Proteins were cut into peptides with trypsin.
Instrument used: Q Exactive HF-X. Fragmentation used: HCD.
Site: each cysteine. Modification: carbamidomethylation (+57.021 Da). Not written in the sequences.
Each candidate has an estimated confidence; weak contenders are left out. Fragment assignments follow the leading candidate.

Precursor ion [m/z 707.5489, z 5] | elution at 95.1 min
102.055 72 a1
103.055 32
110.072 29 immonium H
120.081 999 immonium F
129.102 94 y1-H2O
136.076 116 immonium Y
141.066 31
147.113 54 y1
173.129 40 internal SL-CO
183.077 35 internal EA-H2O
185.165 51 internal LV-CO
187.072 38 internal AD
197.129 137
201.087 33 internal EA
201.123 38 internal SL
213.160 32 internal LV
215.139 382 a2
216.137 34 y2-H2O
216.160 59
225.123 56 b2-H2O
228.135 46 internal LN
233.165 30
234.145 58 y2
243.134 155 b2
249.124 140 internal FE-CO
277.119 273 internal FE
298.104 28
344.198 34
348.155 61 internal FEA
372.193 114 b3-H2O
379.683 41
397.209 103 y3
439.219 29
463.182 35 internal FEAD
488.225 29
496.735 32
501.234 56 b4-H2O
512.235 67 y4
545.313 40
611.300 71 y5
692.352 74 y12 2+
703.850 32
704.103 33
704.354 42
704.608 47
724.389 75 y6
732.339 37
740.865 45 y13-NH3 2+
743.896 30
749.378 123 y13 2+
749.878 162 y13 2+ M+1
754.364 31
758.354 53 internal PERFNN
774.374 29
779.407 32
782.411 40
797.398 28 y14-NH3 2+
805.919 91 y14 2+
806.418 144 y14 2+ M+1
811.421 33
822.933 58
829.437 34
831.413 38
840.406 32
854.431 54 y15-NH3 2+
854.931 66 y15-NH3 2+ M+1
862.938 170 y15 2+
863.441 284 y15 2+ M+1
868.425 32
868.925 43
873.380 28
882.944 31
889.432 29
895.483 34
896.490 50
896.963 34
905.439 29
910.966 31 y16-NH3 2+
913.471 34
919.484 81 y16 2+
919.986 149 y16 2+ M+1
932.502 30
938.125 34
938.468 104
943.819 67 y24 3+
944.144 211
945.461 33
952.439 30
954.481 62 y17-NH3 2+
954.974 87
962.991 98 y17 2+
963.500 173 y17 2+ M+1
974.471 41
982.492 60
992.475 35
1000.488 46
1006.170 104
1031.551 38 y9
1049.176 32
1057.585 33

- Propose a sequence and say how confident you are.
  1) ELFEADPERFNNFSLNLNTNHGHILVDYSK - 99%

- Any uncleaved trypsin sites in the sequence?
  1 altogether: after R9.